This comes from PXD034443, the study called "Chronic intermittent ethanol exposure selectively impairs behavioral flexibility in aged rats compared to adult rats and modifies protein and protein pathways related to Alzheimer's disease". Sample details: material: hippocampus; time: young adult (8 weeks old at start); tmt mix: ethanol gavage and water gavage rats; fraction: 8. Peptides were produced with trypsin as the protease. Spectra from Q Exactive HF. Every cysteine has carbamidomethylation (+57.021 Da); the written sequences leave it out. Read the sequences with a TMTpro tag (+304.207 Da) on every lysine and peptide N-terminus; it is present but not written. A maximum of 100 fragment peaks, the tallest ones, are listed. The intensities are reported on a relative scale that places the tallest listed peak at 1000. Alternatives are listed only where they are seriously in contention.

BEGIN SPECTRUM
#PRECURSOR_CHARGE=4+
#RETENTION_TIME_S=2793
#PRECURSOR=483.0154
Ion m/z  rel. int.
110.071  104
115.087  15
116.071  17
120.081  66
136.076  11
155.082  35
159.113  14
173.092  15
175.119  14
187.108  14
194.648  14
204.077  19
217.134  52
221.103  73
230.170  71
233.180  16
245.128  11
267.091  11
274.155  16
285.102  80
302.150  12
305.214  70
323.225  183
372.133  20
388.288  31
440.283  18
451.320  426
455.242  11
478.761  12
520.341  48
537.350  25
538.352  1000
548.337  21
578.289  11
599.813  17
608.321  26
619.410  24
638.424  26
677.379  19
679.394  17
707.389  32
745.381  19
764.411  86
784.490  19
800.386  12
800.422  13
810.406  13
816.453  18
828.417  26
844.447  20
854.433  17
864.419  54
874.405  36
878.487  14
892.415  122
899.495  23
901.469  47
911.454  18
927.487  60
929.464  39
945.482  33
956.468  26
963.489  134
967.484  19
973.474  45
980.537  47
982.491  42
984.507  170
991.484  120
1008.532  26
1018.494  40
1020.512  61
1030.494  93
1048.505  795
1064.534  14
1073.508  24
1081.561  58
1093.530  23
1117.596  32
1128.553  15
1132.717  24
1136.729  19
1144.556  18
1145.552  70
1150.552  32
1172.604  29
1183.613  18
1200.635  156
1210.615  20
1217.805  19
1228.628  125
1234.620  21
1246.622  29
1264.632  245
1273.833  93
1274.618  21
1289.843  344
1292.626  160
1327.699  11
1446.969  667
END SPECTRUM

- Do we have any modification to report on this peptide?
  Yes, this peptide carries oxidation on M1.

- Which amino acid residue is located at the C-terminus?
  Lysine, symbol K.

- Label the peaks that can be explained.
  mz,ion
110.071,imm. H
120.081,imm. F
155.082,int GP
159.113,int VS-CO
187.108,int VS
217.134,int PF-CO
245.128,int PF
302.150,int GPF
305.214,cleaved tag
451.320,y1
478.761,parent-NH3++++
520.341,y2-H2O
538.352,y2
619.410,y3-H2O
784.490,y4
828.417,b5-CH4SO
864.419,a5
874.405,b5-H2O
892.415,b5
927.487,b6-CH4SO
963.489,a6
973.474,b6-H2O
984.507,b7-CH4SO
991.484,b6
1020.512,a7
1030.494,b7-H2O
1048.505,b7
1081.561,b8-CH4SO
1145.552,b8
1228.628,b9-CH4SO
1264.632,a9
1274.618,b9-H2O
1292.626,b9
1327.699,b10-CH4SO

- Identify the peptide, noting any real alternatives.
  M(ox)HSSEVGPFVSK (prob. 98%)

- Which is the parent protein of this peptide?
  Methylglutaconyl-CoA hydratase, mitochondrial (Auh, F1LU71), residues 125 to 136.

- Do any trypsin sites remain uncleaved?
  Count: 0.

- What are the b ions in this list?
  b5, b6, b7, b8 and b9.

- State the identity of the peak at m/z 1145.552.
  m/z 1145.552 is identified as b8, representing the first 8 residues (MHSSEVGP), charge 1+.